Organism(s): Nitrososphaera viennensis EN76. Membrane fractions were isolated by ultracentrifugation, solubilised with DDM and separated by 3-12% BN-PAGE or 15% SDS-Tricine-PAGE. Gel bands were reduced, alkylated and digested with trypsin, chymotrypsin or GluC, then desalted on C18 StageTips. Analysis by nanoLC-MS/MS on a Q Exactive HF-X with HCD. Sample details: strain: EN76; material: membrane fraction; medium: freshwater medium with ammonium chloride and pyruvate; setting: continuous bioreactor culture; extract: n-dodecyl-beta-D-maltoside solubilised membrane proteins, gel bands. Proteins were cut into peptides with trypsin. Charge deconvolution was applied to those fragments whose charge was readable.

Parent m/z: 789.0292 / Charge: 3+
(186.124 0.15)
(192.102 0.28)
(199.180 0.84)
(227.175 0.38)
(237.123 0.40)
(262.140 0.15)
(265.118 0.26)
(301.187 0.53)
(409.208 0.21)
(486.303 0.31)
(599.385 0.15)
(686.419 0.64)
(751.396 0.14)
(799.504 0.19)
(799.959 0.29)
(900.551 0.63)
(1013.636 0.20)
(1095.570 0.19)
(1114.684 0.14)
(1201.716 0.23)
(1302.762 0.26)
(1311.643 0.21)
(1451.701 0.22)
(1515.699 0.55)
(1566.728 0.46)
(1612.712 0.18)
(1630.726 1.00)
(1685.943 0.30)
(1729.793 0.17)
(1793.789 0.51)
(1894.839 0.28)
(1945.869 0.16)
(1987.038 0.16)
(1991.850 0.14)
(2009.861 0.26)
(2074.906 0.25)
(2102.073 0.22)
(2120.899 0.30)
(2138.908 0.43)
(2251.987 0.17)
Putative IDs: {"ILEDTYN[Deamidated]GM[Oxidation]SESEKTQLFDK": 0.98}
Precursor error: -0.9 ppm | Intensity explained: 63% | Bond coverage: 12 of 19 | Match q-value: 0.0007 | Neutral mass: 2364.066 Da
Ion assignments:
262.140: y2
409.208: y3
751.396: y6
1095.570: y9
1311.643: y11
1515.699: y13
1630.726: y14
1793.789: y15
1894.839: y16
2009.861: y17
2138.908: y18
2251.987: y19
227.175: b2
1451.701: y13-CH4SO
1566.728: y14-CH4SO
1612.712: y14-H2O
1729.793: y15-CH4SO
1945.869: y17-CH4SO
1991.850: y17-H2O
2074.906: y18-CH4SO
2120.899: y18-H2O
199.180: a2
237.123: internal TY-CO
265.118: internal TY